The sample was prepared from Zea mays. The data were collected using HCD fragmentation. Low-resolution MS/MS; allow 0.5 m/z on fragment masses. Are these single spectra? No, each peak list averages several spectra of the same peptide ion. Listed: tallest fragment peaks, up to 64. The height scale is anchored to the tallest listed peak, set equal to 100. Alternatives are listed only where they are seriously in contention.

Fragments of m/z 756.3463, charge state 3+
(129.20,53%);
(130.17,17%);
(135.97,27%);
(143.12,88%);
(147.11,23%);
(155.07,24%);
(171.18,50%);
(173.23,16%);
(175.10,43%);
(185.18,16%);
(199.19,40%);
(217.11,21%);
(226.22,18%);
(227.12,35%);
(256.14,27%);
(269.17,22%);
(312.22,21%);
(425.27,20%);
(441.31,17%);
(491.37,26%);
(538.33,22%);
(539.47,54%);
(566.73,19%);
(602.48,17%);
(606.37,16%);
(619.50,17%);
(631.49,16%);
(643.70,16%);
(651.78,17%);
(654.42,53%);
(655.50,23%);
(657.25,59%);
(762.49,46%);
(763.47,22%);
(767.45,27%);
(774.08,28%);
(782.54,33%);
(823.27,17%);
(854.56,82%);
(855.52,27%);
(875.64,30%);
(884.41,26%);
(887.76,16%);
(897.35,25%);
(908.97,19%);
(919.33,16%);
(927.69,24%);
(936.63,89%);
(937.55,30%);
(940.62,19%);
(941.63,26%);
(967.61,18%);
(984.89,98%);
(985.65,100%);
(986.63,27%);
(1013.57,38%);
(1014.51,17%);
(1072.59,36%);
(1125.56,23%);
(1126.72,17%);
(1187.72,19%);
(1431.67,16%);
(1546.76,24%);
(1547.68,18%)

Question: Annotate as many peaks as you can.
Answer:
| m/z | ion |
|---|---|
| 175.10 | y1 +R |
| 312.22 | y2 +H |
| 425.27 | y3 +L |
| 539.47 | y4 +N |
| 654.42 | y5 +D |
| 767.45 | y6 +I |
| 854.56 | y7 +S |
| 985.65 | y8 +M |
| 1072.59 | y9 +S |
| 1187.72 | y10 +D |
| 651.78 | y11++ +D |
| 1431.67 | y12 +E |
| 1546.76 | y13 +D |
| 774.08 | y13++ |
| 823.27 | y14++ +V |
| 887.76 | y15++ +E |
| 936.63 | y16++ +P |
| 984.89 | y17++ +P |
| 657.25 | y17+++ |
| 1013.57 | y18++ +G |
| 171.18 | b2 +AV |
| 967.61 | y8-H2O |
| 927.69 | y16-H2O++ |
| 143.12 | a2 |
| 655.50 | y5 isotope |
| 855.52 | y7 isotope |
| 986.63 | y8 isotope |
| 1547.68 | y13 isotope |

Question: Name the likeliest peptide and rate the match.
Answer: AVAGPPEVDEDDSMSIDNLHR - firm, 99%

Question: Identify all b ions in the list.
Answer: b2.

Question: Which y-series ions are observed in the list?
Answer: y1, y2, y3, y4, y5, y6, y7, y8, y9, y10, y11, y12, y13, y14, y15, y16, y17 and y18.